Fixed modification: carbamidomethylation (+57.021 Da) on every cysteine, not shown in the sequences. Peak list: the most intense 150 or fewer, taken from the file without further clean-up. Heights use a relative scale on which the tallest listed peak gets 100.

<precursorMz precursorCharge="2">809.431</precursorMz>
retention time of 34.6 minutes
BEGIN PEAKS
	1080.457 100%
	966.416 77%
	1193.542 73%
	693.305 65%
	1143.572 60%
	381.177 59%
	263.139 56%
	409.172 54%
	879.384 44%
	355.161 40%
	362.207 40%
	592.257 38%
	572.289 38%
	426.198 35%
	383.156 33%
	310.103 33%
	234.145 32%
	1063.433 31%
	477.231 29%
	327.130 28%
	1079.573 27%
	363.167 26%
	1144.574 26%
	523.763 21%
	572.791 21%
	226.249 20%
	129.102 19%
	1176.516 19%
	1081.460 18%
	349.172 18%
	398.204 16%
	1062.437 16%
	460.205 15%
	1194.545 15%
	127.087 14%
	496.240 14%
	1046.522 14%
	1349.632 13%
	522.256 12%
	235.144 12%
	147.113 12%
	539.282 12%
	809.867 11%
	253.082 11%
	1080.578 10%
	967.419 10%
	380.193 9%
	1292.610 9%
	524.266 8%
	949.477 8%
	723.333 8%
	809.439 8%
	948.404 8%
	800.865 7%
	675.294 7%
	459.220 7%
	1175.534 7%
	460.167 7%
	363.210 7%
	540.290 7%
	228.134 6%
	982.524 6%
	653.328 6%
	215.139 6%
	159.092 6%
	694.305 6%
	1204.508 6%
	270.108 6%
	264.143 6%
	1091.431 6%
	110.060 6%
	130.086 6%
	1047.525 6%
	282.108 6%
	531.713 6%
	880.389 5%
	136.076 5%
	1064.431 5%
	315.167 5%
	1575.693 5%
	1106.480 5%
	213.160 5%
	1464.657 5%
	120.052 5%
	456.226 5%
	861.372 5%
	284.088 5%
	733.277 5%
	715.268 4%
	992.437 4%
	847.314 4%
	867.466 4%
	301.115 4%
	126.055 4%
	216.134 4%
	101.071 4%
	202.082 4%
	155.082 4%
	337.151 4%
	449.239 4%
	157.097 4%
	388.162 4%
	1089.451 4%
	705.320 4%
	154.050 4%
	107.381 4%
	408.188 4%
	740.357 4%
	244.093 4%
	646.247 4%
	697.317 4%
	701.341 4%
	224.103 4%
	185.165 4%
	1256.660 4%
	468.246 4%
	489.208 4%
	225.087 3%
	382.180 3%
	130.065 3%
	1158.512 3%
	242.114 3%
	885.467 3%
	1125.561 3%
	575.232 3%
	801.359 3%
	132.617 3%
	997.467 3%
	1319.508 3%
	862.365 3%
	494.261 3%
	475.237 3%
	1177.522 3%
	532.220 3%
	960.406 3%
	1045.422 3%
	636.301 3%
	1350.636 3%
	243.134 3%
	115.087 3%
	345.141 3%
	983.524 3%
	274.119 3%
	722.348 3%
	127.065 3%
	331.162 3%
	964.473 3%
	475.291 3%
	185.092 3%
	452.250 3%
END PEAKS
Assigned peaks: 129.102: y1-H2O, 130.086: y1-NH3, 136.076: imm. Y, 147.113: y1, 235.144: a2, 263.139: b2, 264.143: b2 isotope, 362.207: b3, 363.210: b3 isotope, 475.237: y8^2+, 475.291: b4, 523.763: y9^2+, 524.266: y9^2+ isotope, 540.290: y10-CH4SO^2+, 572.289: y10^2+, 572.791: y10^2+ isotope, 885.467: y8-CH4SO, 982.524: y9-CH4SO, 983.524: y9-CH4SO isotope, 1046.522: y9, 1047.525: y9 isotope, 1079.573: y10-CH4SO, 1080.578: y10-CH4SO isotope, 1125.561: y10-H2O, 1143.572: y10, 1144.574: y10 isotope, 1256.660: y11
Best candidate: VYVLPPPAEEM[Oxidation]TKK
Reliability: 40%
Alternative assignments: VYVLPPP[Oxidation]AEEMTKK 30%; none of these 30%
Same sequence; the site is what is uncertain.

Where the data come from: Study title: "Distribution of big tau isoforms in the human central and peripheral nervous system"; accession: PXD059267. Biological source: Homo sapiens. The enzyme used for digestion was trypsin. Acquired on Orbitrap Exploris 480 with HCD.